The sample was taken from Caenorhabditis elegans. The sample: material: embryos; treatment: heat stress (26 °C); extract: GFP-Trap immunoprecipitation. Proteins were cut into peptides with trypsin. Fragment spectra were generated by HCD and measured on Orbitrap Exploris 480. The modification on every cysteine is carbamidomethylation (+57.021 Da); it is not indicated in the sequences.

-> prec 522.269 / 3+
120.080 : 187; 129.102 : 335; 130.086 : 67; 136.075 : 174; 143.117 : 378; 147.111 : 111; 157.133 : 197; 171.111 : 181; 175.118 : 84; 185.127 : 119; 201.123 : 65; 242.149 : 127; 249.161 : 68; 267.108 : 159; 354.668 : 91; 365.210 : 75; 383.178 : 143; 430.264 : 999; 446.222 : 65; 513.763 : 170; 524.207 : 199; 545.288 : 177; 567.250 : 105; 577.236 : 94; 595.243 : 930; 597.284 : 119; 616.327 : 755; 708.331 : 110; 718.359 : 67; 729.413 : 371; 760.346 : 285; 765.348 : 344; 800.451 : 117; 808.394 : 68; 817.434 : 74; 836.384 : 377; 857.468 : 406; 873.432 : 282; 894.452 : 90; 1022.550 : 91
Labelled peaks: 147.111 [y1] | 430.264 [y4] | 545.288 [y5] | 616.327 [y6] | 729.413 [y7] | 365.210 [y7 2+] | 800.451 [y8] | 857.468 [y9] | 267.108 [b2] | 524.207 [b5] | 595.243 [b6] | 708.331 [b7] | 354.668 [b7 2+] | 765.348 [b8] | 383.178 [b8 2+] | 836.384 [b9] | 129.102 [y1-H2O] | 130.086 [y1-NH3] | 577.236 [b6-H2O] | 567.250 [a6] | 808.394 [a9] | 143.117 [LG-CO internal] | 157.133 [AL-CO internal] | 171.111 [LG internal] | 185.127 [AL internal] | 242.149 [ALG internal]
ID: HEAGEALGAIADPSVK
Reliability: high
Cleavages seen: 10 of 15
Precursor neutral mass: 1563.785 Da
Order not fixed by the main ion series: H1-E2, A3-E5, P13-V15